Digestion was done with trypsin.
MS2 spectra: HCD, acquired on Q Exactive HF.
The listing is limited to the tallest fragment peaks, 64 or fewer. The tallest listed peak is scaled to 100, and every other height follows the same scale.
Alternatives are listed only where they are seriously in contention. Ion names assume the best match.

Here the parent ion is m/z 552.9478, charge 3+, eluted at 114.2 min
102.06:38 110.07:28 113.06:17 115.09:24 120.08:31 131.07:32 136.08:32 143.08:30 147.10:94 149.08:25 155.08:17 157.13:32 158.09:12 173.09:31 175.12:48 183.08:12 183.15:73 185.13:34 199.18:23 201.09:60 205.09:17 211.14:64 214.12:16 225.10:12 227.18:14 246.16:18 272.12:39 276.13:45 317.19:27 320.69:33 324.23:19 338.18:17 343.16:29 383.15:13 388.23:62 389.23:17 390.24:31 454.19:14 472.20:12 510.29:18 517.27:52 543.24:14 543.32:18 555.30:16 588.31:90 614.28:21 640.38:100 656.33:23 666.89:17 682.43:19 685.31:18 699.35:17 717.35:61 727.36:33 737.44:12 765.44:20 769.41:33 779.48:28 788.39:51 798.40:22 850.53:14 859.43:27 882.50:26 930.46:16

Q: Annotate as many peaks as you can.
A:
175.12: y1
246.16: y2
317.19: y3
388.23: y4
517.27: y5
588.31: y6
717.35: y7
788.39: y8
859.43: y9
930.46: y10
185.13: b2
656.33: b7
727.36: b8
798.40: b9
158.09: y1-17
699.35: y7-18
157.13: a2
214.12: internal AAA
272.12: internal AAE
343.16: internal AAEA
102.06: imm. E

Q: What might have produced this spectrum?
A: LAAEAEAAAAAEAEAAAR
Estimated probability: 99%

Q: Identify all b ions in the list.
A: b2, b7, b8 and b9.

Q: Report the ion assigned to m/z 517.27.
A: What appears at m/z 517.27 is y5, namely the last 5 residues (EAAAR), charge 1+.